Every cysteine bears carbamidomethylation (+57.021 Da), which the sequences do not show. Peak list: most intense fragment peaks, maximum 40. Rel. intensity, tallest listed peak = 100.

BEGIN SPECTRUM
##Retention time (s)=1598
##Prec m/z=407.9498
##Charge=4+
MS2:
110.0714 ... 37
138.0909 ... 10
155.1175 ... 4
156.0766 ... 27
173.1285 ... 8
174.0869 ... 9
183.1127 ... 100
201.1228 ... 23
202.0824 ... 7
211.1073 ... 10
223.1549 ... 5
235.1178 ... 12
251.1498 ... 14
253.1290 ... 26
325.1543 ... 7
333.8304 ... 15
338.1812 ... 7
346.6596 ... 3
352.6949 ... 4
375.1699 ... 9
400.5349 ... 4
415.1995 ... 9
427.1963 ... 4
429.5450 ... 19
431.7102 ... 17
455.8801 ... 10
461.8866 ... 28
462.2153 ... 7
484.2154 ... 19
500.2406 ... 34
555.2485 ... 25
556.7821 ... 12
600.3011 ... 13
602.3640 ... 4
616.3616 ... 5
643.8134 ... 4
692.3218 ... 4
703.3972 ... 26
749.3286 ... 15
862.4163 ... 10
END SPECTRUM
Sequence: EVNSSLHLGHAGSSPH (confident, 99%)
Molecular formula: C68H105N23O24
Monoisotopic mass: 1627.7703 Da
Share of listed intensity explained: 64%
Bond coverage: 12 of 15
Source protein: Chromaffin granule amine transporter (SLC18A1, P54219)
Protein's organism: Homo sapiens
Peaks accounted for:
ion	m/z
y1+	156.0766
y2+	253.1290
y4+	427.1963
y5+	484.2154
y6+	555.2485
y7++	346.6596
y8+	749.3286
y8++	375.1699
y9+	862.4163
y9++	431.7102
y10++	500.2406
y10+++	333.8304
y11++	556.7821
y12++	600.3011
y12+++	400.5349
y13++	643.8134
y13+++	429.5450
y2-H2O+	235.1178
b2-H2O+	211.1073
b3-H2O+	325.1543
a2+	201.1228
internal-NS-CO	174.0869
internal-NS	202.0824
internal-LH-CO	223.1549
internal-LH	251.1498
internal-SLH	338.1812
H immonium	110.0714

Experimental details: Species of origin: Homo sapiens. Method used for fragmentation: HCD.